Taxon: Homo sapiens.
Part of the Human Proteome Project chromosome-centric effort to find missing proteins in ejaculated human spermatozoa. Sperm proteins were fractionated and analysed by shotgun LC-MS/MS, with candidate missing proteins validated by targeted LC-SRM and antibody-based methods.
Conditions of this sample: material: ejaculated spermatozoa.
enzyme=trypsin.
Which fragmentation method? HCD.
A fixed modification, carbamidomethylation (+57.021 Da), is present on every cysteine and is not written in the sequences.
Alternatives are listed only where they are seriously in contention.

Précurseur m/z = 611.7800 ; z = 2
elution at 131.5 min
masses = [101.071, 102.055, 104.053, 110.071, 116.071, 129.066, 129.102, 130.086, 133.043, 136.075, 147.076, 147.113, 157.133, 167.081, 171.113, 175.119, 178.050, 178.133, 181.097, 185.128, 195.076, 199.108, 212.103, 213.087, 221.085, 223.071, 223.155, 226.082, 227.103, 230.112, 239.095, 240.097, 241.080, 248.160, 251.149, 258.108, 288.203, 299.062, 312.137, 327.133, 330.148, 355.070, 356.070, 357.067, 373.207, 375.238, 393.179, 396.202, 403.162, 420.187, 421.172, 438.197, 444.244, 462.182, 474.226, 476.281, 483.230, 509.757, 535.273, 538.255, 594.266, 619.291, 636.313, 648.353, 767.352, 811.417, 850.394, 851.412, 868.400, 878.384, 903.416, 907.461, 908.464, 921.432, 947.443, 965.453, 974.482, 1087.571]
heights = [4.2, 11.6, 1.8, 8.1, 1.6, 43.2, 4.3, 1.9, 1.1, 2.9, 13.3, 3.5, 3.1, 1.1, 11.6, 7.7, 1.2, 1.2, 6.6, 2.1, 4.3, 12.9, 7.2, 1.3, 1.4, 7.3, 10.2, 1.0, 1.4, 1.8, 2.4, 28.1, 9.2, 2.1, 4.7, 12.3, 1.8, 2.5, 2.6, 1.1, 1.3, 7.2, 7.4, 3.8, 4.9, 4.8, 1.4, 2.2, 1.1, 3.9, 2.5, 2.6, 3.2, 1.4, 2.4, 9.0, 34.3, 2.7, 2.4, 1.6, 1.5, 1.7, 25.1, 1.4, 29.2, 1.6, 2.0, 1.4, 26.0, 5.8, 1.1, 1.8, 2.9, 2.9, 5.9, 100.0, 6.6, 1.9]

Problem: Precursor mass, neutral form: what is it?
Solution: The value is 1221.545 Da, the product of (m/z − 1.00728) and 2.

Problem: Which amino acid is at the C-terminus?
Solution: R, arginine.

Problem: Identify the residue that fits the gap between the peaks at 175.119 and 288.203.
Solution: The residue mass of leucine or isoleucine (L/I) is 113.084, which matches the gap of 113.084.

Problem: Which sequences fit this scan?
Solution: EQPTMCTSLR
Assignment confidence: near certain, 99%

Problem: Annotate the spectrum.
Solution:
m/z 101.07: Imm-Q
m/z 102.06: a1
m/z 104.05: Imm-M
m/z 133.04: Imm-C(cam)
m/z 171.11: int PT-CO
m/z 175.12: y1
m/z 181.10: int PT-H2O
m/z 199.11: int PT
m/z 230.11: a2
m/z 240.10: b2-H2O
m/z 241.08: b2-NH3
m/z 258.11: b2
m/z 288.20: y2
m/z 312.14: int PTM-H2O
m/z 330.15: int PTM
m/z 375.24: y3
m/z 438.20: b4-H2O
m/z 474.23: y8-H2O²⁺
m/z 476.28: y4
m/z 483.23: y8²⁺
m/z 538.26: y9-H2O²⁺
m/z 619.29: y5-NH3
m/z 636.31: y5
m/z 767.35: y6
m/z 850.39: y7-H2O
m/z 868.40: y7
m/z 947.44: y8-H2O
m/z 965.45: y8

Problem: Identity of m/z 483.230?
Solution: The peak at m/z 483.230 is the ion y8²⁺, which here means the last 8 residues (PTMCTSLR), charge 2+.

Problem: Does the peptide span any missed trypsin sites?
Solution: No missed sites.

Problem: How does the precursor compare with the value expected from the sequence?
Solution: Calc. m/z 611.7814, error -2.2 ppm.

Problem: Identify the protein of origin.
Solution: Sperm microtubule inner protein 6 (SPMIP6, Q8NCR6), residues 231 to 240.